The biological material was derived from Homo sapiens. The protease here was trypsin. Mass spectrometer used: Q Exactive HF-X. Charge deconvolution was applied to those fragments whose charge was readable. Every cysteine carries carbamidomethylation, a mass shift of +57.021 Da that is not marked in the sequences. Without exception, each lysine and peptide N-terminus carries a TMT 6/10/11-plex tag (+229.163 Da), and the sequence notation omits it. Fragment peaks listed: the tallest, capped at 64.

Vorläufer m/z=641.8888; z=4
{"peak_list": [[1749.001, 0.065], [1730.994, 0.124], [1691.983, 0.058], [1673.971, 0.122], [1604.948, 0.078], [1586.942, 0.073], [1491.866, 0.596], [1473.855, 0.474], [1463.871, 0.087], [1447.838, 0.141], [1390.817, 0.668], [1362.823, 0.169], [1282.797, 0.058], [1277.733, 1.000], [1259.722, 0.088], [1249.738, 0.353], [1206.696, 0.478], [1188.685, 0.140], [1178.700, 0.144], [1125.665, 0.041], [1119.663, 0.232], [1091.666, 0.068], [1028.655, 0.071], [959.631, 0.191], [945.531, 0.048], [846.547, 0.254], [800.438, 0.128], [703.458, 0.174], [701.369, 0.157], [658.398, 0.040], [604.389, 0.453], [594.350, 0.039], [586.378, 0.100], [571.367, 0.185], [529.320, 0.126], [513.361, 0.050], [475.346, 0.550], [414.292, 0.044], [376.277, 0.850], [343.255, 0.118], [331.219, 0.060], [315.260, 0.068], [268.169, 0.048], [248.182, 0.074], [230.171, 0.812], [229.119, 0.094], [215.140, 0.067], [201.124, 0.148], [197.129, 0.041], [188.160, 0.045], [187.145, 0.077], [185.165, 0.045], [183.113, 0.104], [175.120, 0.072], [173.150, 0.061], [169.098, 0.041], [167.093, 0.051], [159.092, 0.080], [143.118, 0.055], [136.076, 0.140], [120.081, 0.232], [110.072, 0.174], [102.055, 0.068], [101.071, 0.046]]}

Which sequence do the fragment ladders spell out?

Precursor m/z = 641.8888, charge = 4+, neutral mass = 2563.526 Da.

The y series goes from the C-terminus, and its starting value is water plus a proton (19.018):
y1 376.277: +357.259 = K(+229.16)
y2 475.346: +99.069 = V
y3 604.389: +129.043 = E
y4 703.458: +99.069 = V
From the last y ion up to MH+: 1861.08 = a stretch that the mass alone does not identify

b ions: N-terminus first, starting mass one proton (1.007):
b1 331.219: +330.212 = T with the terminal +229.16
b(n) 846.547: +515.328 = a stretch that the mass alone does not identify
b(n) 959.631: +113.084 = L/I
b(n) 1119.663: +160.032 = C(+57.02)
b(n) 1206.696: +87.033 = S
b(n) 1277.733: +71.037 = A
b(n) 1390.817: +113.084 = L/I
b(n) 1491.866: +101.049 = T
b(n) 1604.948: +113.082 = L/I
b(n) 1691.983: +87.035 = S
b(n) 1749.001: +57.018 = G

Between the cleavages of b 1749.001 and y 703.458, by the precursor mass: 113.08 = L/I

So far the sequence reads T<gap 515.328>LCSALTLSGLVEVK, with masses in place of the unread parts. L stands for leucine or isoleucine, which have the same mass.

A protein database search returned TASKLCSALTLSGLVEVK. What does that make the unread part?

The gap of 515.328 is ASK[+229.1629], calculated 515.327.
Whole peptide: calculated 2563.523 Da, measured 2563.526.

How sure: confident
Peaks accounted for: 376.277 [y1], 475.346 [y2], 604.389 [y3], 703.458 [y4], 331.219 [b1], 846.547 [b4], 959.631 [b5], 1119.663 [b6], 1206.696 [b7], 1277.733 [b8], 1390.817 [b9], 1491.866 [b10], 1604.948 [b11], 1691.983 [b12], 1749.001 [b13], 586.378 [y3-H2O], 1188.685 [b7-H2O], 1259.722 [b8-H2O], 1473.855 [b10-H2O], 1586.942 [b11-H2O], 1673.971 [b12-H2O], 1730.994 [b13-H2O], 1091.666 [a6], 1178.700 [a7], 1249.738 [a8], 1362.823 [a9], 1463.871 [a10], 183.113 [int(LS-H2O)], 187.145 [int(LT-CO)], 197.129 [int(LT-H2O)], 201.124 [int(LS)], 215.140 [int(LT)], 229.119 [int(VE)], 102.055 [imm. E], 230.171 [tag ion]